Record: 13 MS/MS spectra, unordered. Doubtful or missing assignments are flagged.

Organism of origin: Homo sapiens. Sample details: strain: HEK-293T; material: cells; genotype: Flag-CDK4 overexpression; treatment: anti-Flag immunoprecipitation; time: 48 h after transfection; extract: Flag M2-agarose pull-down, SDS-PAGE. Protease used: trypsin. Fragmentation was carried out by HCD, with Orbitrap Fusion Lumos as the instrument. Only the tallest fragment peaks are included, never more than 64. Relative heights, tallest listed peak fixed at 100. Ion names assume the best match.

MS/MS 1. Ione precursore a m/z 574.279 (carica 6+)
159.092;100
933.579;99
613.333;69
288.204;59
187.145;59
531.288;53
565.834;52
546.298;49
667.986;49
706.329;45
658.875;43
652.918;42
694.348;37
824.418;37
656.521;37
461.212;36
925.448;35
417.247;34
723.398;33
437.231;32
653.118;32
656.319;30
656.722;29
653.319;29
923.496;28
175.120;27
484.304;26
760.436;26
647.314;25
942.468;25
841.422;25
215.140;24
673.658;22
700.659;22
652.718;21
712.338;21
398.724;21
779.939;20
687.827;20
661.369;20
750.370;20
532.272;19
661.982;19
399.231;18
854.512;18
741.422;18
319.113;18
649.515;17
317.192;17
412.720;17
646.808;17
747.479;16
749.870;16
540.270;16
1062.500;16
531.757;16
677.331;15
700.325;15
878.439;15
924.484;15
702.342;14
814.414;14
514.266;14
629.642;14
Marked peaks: -
Best candidate: unassigned

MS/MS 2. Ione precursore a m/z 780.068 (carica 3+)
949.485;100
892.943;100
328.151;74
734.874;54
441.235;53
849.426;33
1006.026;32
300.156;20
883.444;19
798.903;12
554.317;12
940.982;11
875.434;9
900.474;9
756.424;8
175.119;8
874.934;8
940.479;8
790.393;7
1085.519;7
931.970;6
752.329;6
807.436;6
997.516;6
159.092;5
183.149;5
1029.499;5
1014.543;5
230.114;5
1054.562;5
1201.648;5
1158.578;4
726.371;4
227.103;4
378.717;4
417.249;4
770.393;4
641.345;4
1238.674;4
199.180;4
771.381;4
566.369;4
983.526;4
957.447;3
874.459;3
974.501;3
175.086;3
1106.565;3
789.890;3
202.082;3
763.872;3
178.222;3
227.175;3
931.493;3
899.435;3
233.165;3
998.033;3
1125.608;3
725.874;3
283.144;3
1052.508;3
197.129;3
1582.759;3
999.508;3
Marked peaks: [(175.12, "y1 +R"), (417.25, "y3 +LE"), (756.42, "y6 +PLE"), (378.72, "y6++"), (900.47, "y8 +GS"), (734.87, "y13++"), (798.90, "y14++ +Q"), (849.43, "y15++ +T"), (892.94, "y16++ +S"), (949.49, "y17++ +L"), (1006.03, "y18++ +L"), (328.15, "b3 +[Formyl]-ADL"), (441.24, "b4 +L"), (554.32, "b5 +L"), (641.35, "b6 +S"), (1582.76, "b15"), (883.44, "y8-NH3"), (725.87, "y13-H2O++"), (789.89, "y14-H2O++"), (790.39, "y14-NH3++"), (940.48, "y17-H2O++"), (940.98, "y17-NH3++"), (997.52, "y18-NH3++"), (300.16, "a3"), (199.18, "internal LL-CO"), (227.18, "internal LL"), (230.11, "internal TQ"), (726.37, "y13-H2O++ iso1")]
Best candidate: [Formyl]-ADLLLSTQPGREEGSPLELER
P(correct): 85%

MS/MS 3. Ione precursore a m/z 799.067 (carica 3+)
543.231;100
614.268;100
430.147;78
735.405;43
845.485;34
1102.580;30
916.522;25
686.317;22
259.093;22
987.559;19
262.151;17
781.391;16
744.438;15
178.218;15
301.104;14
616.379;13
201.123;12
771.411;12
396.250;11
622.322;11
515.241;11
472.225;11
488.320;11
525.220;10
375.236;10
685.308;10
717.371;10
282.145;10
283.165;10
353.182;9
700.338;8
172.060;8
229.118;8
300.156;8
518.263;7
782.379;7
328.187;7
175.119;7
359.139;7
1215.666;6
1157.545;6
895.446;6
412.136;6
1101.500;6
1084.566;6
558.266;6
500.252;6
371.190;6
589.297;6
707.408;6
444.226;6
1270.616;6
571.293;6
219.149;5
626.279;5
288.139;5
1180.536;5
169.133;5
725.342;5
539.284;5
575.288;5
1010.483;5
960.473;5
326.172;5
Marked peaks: [(175.12, "y1 +R"), (262.15, "y2 +S"), (375.24, "y3 +L"), (488.32, "y4 +L"), (616.38, "y5 +Q"), (744.44, "y6 +Q"), (845.49, "y7 +T"), (916.52, "y8 +A"), (987.56, "y9 +A"), (1102.58, "y10 +D"), (1215.67, "y11 +L"), (229.12, "b2 +EV"), (300.16, "b3 +A"), (371.19, "b4 +A"), (518.26, "b5 +F"), (589.30, "b6 +A"), (1180.54, "b11"), (1084.57, "y10-H2O"), (895.45, "y16-NH3++"), (282.15, "b3-H2O"), (353.18, "b4-H2O"), (500.25, "b5-H2O"), (571.29, "b6-H2O"), (700.34, "b7-NH3"), (201.12, "a2")]
Best candidate: EVAAFAQFGSD[Carbamidomethyl]LDAATQQLLSR
P(correct): 70%

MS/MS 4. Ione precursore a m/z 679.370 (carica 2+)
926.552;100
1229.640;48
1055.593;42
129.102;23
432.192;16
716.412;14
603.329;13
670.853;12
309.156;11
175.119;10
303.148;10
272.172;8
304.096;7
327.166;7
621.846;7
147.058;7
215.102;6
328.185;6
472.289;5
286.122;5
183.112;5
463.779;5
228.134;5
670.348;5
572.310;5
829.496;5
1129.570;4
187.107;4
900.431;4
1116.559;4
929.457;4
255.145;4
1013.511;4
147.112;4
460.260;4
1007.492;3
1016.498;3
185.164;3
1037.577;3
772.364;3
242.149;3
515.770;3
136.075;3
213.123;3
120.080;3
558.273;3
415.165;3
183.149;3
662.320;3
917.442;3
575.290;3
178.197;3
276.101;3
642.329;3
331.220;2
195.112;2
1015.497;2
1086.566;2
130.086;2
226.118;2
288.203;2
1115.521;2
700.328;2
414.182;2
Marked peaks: [(175.12, "y1 +R"), (272.17, "y2 +P"), (472.29, "y4 +TV"), (603.33, "y5 +M"), (716.41, "y6 +I"), (829.50, "y7 +I"), (926.55, "y8 +P"), (463.78, "y8++"), (1055.59, "y9 +E"), (1229.64, "y10 +C[Propionamide]"), (303.15, "b2 +KC[Propionamide]"), (432.19, "b3 +E"), (642.33, "b5 +PI"), (1086.57, "b9"), (255.15, "y2-NH3"), (1037.58, "y9-H2O"), (286.12, "b2-NH3"), (414.18, "b3-H2O"), (415.17, "b3-NH3"), (670.85, "parent-NH3++"), (276.10, "internal C[Propionamide]E-CO"), (304.10, "internal C[Propionamide]E")]
Best candidate: KC[Propionamide]EPIIMTVPR
P(correct): 90%

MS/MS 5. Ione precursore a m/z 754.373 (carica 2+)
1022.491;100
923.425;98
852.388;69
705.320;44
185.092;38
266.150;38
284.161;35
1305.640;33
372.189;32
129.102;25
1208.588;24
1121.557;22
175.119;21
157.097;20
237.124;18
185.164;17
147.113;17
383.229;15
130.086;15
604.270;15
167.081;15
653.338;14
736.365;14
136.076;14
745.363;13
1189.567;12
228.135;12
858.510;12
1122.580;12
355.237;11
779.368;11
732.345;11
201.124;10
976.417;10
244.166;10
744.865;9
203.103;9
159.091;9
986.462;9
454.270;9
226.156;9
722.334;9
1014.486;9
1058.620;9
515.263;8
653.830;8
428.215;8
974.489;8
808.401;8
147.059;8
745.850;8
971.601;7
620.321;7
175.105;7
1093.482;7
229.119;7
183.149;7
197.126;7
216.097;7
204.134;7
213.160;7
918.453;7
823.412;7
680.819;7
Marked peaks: [(175.12, "y1 +R"), (604.27, "y5"), (705.32, "y6 +T"), (852.39, "y7 +F"), (923.43, "y8 +A"), (1022.49, "y9 +V"), (1121.56, "y10 +V"), (1208.59, "y11 +S"), (1305.64, "y12 +P"), (203.10, "b2 +TT"), (185.09, "b2-H2O"), (175.11, "a2"), (745.36, "parent-H2O++"), (745.85, "parent-NH3++"), (266.15, "internal PSV-H2O"), (284.16, "internal PSV"), (383.23, "internal PSVV")]
Best candidate: TTPSVVAFTAD[Carbamidomethyl]GER
P(correct): 40%
Runners-up: TTPSVVAFTADGE[Carbamidomethyl]R (confidence 35%)

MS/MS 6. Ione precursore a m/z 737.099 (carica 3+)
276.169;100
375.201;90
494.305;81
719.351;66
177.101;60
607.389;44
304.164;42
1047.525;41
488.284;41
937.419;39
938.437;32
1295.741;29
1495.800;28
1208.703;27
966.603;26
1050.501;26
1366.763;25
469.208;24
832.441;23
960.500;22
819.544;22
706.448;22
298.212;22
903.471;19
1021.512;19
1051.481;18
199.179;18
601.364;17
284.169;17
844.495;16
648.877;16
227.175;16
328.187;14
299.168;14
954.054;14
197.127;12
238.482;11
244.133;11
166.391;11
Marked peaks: [(284.17, "y2 +HK"), (494.31, "y4 +PL"), (607.39, "y5 +L"), (706.45, "y6 +V"), (819.54, "y7 +L"), (966.60, "y8 +F"), (1208.70, "y12"), (1295.74, "y13 +S"), (1366.76, "y14 +A"), (1495.80, "y15 +E"), (304.16, "b2 +[Carbamidomethyl]-FV"), (375.20, "b3 +A"), (488.28, "b4 +I"), (601.36, "b5 +I"), (177.10, "a1"), (276.17, "a2"), (199.18, "internal II-CO"), (227.18, "internal II"), (298.21, "internal AII")]
Best candidate: [Carbamidomethyl]-FVAIIIEASGGGAFLVLPLHK
P(correct): 75%

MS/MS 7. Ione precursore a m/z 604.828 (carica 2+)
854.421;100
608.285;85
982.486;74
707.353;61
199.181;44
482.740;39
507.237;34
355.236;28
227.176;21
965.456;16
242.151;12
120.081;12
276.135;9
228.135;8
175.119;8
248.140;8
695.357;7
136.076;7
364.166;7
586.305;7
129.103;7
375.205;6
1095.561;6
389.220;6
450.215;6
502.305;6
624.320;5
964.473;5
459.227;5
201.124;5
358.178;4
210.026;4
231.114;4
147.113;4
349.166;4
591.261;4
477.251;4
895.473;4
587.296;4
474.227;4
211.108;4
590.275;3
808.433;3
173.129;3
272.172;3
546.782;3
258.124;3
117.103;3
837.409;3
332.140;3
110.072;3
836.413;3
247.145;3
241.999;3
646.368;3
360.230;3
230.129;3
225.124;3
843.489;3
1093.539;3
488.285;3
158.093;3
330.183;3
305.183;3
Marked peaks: [(175.12, "y1 +R"), (349.17, "y2 +C[Propionamide]"), (450.22, "y3 +T"), (507.24, "y4 +G"), (608.29, "y5 +T"), (707.35, "y6 +V"), (854.42, "y7 +F"), (982.49, "y8 +Q"), (1095.56, "y9 +L"), (227.18, "b2 +LL"), (355.24, "b3 +Q"), (502.31, "b4 +F"), (158.09, "y1-NH3"), (332.14, "y2-NH3"), (590.28, "y5-H2O"), (591.26, "y5-NH3"), (836.41, "y7-H2O"), (964.47, "y8-H2O"), (965.46, "y8-NH3"), (482.74, "y8-H2O++"), (199.18, "a2"), (173.13, "internal VT-CO"), (201.12, "internal VT"), (242.15, "internal LQ"), (247.15, "internal FV"), (248.14, "internal QF-CO"), (276.14, "internal QF"), (375.21, "internal QFV"), (389.22, "internal LQF"), (488.29, "internal LQFV"), (120.08, "F immonium"), (837.41, "y7-H2O iso1")]
Best candidate: LLQFVTGTC[Propionamide]R
P(correct): 90%

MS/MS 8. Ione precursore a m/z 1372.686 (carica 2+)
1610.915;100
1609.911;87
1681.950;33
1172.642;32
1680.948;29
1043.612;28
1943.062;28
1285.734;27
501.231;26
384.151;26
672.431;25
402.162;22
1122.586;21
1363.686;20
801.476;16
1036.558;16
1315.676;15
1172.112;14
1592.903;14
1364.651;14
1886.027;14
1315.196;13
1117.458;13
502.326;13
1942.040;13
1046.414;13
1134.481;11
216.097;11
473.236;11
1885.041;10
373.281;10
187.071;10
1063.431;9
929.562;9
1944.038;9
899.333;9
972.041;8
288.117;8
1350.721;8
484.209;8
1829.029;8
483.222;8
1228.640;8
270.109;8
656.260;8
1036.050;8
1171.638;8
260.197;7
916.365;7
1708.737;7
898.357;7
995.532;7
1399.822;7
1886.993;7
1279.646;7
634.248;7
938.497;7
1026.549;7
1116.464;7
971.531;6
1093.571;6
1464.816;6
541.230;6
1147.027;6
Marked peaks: [(260.20, "y2 +LK"), (373.28, "y3 +L"), (502.33, "y4 +E"), (672.43, "y6 +GL"), (801.48, "y7 +E"), (929.56, "y8 +K"), (1043.61, "y9 +N"), (1172.64, "y10 +E"), (1285.73, "y11 +L"), (1610.92, "y14 +PN[Deamidated]I"), (1681.95, "y15 +A"), (1829.03, "y16 +F"), (1886.03, "y17 +G"), (1943.06, "y18 +G"), (972.04, "y18++"), (1036.56, "y19++ +E"), (1122.59, "y21++ +GD"), (1172.11, "y22++ +V"), (1279.65, "y24++ +TN"), (1315.20, "y25++ +A"), (187.07, "b2 +DA"), (288.12, "b3 +T"), (402.16, "b4 +N"), (501.23, "b5 +V"), (916.37, "b10"), (1063.43, "b11 +F"), (1134.48, "b12 +A"), (1592.90, "y14-H2O"), (270.11, "b3-H2O"), (384.15, "b4-H2O"), (483.22, "b5-H2O"), (484.21, "b5-NH3"), (541.23, "b6-NH3"), (656.26, "b7-NH3"), (898.36, "b10-H2O"), (899.33, "b10-NH3"), (1046.41, "b11-NH3"), (1116.46, "b12-H2O"), (1117.46, "b12-NH3"), (473.24, "a5"), (1363.69, "parent-H2O++"), (216.10, "internal TN")]
Best candidate: DATNVGDEGGFAPN[Deamidated]ILENKEGLELLK
P(correct): 75%
Runners-up: DATNVGDEGGFAPNILENKEGLELLK as its M+1 isotope (confidence 10%)

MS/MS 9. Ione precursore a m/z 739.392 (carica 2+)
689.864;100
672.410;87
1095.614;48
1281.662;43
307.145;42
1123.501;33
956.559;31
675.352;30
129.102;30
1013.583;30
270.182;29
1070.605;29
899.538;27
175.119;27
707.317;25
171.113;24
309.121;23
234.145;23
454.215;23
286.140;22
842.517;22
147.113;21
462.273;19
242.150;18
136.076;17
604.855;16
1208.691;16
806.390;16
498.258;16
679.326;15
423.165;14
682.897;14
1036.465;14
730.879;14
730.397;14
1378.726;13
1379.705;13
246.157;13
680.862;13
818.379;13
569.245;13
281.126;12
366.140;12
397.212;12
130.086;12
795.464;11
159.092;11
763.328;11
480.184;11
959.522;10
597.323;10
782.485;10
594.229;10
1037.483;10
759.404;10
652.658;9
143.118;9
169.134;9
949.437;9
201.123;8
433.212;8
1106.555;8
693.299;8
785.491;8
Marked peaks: [(175.12, "y1 +R"), (462.27, "y4 +STV"), (672.41, "y6 +PI"), (785.49, "y7 +L"), (842.52, "y8 +G"), (899.54, "y9 +G"), (956.56, "y10 +G"), (1013.58, "y11 +G"), (1070.61, "y12 +G"), (1281.66, "y15 +N[Ammonia-loss]GG"), (1378.73, "y16 +P"), (689.86, "y16++"), (693.30, "b10"), (806.39, "b11 +L"), (680.86, "y16-H2O++"), (169.13, "a2"), (730.40, "parent-H2O++"), (730.88, "parent-NH3++"), (309.12, "internal PN[Ammonia-loss]GG"), (423.17, "internal PN[Ammonia-loss]GGGG")]
Best candidate: VPN[Ammonia-loss]GGGGGGGLPISTVR
P(correct): 70%

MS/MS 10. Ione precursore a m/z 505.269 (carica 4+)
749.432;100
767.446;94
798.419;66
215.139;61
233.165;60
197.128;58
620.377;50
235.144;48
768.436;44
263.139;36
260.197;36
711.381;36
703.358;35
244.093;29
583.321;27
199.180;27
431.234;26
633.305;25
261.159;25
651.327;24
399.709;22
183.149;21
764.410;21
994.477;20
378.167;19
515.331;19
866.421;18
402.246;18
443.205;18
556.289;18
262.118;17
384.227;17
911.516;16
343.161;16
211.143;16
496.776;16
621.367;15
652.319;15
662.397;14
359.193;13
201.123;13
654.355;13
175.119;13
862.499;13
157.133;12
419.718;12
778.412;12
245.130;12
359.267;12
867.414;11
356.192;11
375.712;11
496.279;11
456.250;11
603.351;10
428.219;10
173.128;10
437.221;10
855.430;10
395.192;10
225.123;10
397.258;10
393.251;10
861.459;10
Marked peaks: [(260.20, "y2 +LK"), (397.26, "y3 +H"), (583.32, "y5 +GE"), (654.36, "y6 +A"), (711.38, "y7 +G"), (356.19, "y7++"), (798.42, "y8 +S"), (399.71, "y8++"), (456.25, "y9++ +L"), (443.21, "b3 +TFH[Carbamidomethyl]"), (556.29, "b4 +I"), (703.36, "b5 +F"), (866.42, "b6 +Y"), (994.48, "b7 +Q")]
Best candidate: TFH[Carbamidomethyl]IFYQLLSGAGEHLK
P(correct): 40%
Runners-up: [Carbamidomethyl]-TFHIFYQLLSGAGEHLK (confidence 35%)

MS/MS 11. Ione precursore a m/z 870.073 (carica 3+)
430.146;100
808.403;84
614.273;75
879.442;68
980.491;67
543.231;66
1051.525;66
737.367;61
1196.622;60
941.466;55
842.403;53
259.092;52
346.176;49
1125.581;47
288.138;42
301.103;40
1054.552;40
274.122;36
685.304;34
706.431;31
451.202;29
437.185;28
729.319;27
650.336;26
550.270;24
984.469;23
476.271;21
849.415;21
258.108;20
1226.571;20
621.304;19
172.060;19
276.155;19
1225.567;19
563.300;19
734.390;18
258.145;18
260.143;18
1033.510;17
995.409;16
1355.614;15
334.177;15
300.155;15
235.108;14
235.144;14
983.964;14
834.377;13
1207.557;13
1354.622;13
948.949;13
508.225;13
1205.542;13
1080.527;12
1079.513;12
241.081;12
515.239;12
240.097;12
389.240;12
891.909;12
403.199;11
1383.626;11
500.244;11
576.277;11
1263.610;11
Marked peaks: [(276.16, "y2 +EK"), (389.24, "y3 +L"), (476.27, "y4 +S"), (563.30, "y5 +S"), (650.34, "y6 +S"), (737.37, "y7 +S"), (808.40, "y8 +A"), (1079.51, "y20++"), (288.14, "b2 +LC[Propionamide]"), (451.20, "b3 +Y"), (550.27, "b4 +V"), (621.30, "b5 +A"), (734.39, "b6 +L"), (849.42, "b7 +D"), (258.15, "y2-H2O"), (260.14, "a2"), (300.16, "internal ALD"), (334.18, "internal YVA"), (437.19, "internal C[Propionamide]YV"), (508.23, "internal C[Propionamide]YVA")]
Best candidate: LC[Propionamide]YVALDFEQEM[Oxidation]ATVASSSSLEK
P(correct): 40%

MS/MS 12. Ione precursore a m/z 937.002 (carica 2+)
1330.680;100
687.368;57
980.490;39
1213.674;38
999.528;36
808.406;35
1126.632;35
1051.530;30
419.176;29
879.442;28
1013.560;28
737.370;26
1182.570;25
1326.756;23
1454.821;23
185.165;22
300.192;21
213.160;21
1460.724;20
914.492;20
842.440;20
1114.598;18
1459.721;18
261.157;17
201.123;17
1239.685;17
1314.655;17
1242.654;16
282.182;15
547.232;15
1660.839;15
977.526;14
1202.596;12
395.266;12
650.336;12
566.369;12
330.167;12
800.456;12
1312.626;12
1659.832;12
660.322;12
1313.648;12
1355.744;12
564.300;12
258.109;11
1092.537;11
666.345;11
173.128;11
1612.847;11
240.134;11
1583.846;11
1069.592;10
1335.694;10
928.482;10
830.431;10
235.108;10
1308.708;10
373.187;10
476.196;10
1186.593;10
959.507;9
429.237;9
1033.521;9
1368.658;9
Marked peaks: [(687.37, "y6"), (800.46, "y7 +L"), (914.49, "y8 +N"), (1013.56, "y9 +V"), (1126.63, "y10 +I"), (1213.67, "y11 +S"), (1326.76, "y12 +L"), (1454.82, "y14 +GA"), (419.18, "b3 +C[Propionamide]PF"), (476.20, "b4 +G"), (547.23, "b5 +A"), (660.32, "b6 +L"), (959.51, "b9 +SIV"), (928.48, "parent-NH3++"), (282.18, "internal SIV-H2O"), (300.19, "internal SIV"), (373.19, "internal PFGA")]
Best candidate: C[Propionamide]PFGALSIVNLPSNLEK
P(correct): 70%

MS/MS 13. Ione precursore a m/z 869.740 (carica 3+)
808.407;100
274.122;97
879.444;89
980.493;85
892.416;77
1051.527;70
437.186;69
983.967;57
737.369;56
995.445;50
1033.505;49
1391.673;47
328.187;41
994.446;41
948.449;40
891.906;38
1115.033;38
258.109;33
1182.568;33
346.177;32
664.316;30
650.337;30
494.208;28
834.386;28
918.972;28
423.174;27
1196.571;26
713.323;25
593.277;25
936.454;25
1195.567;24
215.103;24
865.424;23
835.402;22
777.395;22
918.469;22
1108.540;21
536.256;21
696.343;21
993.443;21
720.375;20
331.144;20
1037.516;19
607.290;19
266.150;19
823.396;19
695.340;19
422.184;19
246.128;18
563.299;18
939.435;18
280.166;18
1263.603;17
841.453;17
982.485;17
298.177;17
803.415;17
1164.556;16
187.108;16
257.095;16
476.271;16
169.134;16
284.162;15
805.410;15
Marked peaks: [(476.27, "y4"), (563.30, "y5 +S"), (650.34, "y6 +S"), (737.37, "y7 +S"), (808.41, "y8 +A"), (879.44, "y9 +A"), (980.49, "y10 +T"), (1051.53, "y11 +A"), (1182.57, "y12 +M"), (274.12, "b2 +LC[Carbamidomethyl]"), (437.19, "b3 +Y"), (536.26, "b4 +V"), (607.29, "b5 +A"), (720.38, "b6 +L"), (835.40, "b7 +D"), (1164.56, "y12-H2O"), (246.13, "a2"), (258.11, "internal QE"), (494.21, "internal C[Carbamidomethyl]YVA")]
Best candidate: LC[Carbamidomethyl]YVALDFE[Carbamidomethyl]QEMATAASSSSLEK
P(correct): 30%
Runners-up: LC[Carbamidomethyl]YVALDFEQE[Carbamidomethyl]MATAASSSSLEK (confidence 30%); LC[Carbamidomethyl]YVALD[Carbamidomethyl]FEQEMATAASSSSLEK (confidence 10%)